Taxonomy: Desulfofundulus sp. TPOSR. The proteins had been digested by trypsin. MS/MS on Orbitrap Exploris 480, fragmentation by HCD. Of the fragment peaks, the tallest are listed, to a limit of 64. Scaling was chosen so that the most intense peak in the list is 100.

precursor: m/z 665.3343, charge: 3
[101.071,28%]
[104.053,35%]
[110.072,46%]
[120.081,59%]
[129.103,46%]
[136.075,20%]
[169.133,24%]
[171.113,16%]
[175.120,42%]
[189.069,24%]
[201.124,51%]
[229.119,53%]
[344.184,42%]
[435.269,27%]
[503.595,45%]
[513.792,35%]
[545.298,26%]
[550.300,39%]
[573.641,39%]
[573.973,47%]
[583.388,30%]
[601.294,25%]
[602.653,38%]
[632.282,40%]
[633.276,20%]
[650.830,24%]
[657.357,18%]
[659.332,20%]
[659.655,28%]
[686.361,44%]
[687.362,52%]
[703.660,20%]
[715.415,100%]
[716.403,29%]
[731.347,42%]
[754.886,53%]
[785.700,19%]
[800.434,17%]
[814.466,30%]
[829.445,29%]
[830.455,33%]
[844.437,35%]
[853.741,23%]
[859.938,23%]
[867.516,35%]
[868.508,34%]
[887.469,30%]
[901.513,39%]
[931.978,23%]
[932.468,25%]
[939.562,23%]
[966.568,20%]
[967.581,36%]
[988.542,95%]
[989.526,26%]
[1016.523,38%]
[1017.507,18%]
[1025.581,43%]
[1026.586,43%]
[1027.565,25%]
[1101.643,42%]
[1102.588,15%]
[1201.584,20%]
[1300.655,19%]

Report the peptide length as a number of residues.
Residues: 18.

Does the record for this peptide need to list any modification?
None to report.

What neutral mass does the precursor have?
The value is 1992.981 Da, the product of (m/z − 1.00728) and 3.

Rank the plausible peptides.
MGSPIHAVGQESLHDFIR (90%)

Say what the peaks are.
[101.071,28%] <imm. Q>
[104.053,35%] <imm. M>
[110.072,46%] <imm. H>
[120.081,59%] <imm. F>
[129.103,46%] <none>
[136.075,20%] <none>
[169.133,24%] <none>
[171.113,16%] <none>
[175.120,42%] <y1>
[189.069,24%] <b2>
[201.124,51%] <none>
[229.119,53%] <none>
[344.184,42%] <y5++>
[435.269,27%] <y3>
[503.595,45%] <none>
[513.792,35%] <none>
[545.298,26%] <none>
[550.300,39%] <y4>
[573.641,39%] <none>
[573.973,47%] <none>
[583.388,30%] <none>
[601.294,25%] <y10++>
[602.653,38%] <none>
[632.282,40%] <none>
[633.276,20%] <none>
[650.830,24%] <y11++>
[657.357,18%] <none>
[659.332,20%] <precursor-H2O+++>
[659.655,28%] <precursor-NH3+++>
[686.361,44%] <y12++>
[687.362,52%] <y5>
[703.660,20%] <none>
[715.415,100%] <none>
[716.403,29%] <none>
[731.347,42%] <none>
[754.886,53%] <y13++>
[785.700,19%] <none>
[800.434,17%] <y6>
[814.466,30%] <none>
[829.445,29%] <none>
[830.455,33%] <none>
[844.437,35%] <none>
[853.741,23%] <none>
[859.938,23%] <y15++>
[867.516,35%] <none>
[868.508,34%] <none>
[887.469,30%] <y7>
[901.513,39%] <none>
[931.978,23%] <y17++>
[932.468,25%] <none>
[939.562,23%] <none>
[966.568,20%] <none>
[967.581,36%] <none>
[988.542,95%] <none>
[989.526,26%] <none>
[1016.523,38%] <y8>
[1017.507,18%] <none>
[1025.581,43%] <none>
[1026.586,43%] <none>
[1027.565,25%] <none>
[1101.643,42%] <none>
[1102.588,15%] <none>
[1201.584,20%] <y10>
[1300.655,19%] <y11>

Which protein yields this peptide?
Uncharacterized protein (SAMN02745219_03191, A0A1M6LMI8, Desulfofundulus thermosubterraneus), residues 238 to 255.

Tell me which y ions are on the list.
y1, y3, y4, y5, y6, y7, y8, y10, y11, y12, y13, y15 and y17.

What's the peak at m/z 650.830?
What appears at m/z 650.830 is y11++, namely the last 11 residues (VGQESLHDFIR), charge 2+.